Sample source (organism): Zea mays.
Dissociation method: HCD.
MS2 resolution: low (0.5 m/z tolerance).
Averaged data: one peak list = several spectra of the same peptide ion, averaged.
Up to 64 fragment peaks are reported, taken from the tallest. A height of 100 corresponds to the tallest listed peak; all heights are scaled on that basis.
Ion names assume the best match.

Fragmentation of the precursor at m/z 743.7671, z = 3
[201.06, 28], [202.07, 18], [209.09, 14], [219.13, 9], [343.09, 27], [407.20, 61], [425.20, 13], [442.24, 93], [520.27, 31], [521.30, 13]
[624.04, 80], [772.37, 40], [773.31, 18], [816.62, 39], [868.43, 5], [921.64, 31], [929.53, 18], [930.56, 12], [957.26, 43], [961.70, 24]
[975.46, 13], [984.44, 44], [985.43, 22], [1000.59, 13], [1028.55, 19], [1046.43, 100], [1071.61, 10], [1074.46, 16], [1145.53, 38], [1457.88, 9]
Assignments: 1457.88 y14 | 961.70 y18²⁺ | 407.20 b4 | 520.27 b5 +L | 772.37 b7 +HD | 984.44 b9 +PD | 816.62 b15²⁺ | 957.26 b18²⁺ +PLA | 201.06 y2-NH3 | 921.64 y9 or b17²⁺ | 521.30 b5+i | 773.31 b7+i | 985.43 b9+i
Proposed peptides:
1) AVHVLHDPDPARPLLPLAVAK (prob. 90%)
Formula: C103H169N29O26
Calculated mass: 2228.2794 Da
Backbone bonds with an ion: 7 of 20
Order taken from the database: A1-H3, H6-D7, P8-D9, P10-L15, P16-A18, V19-K21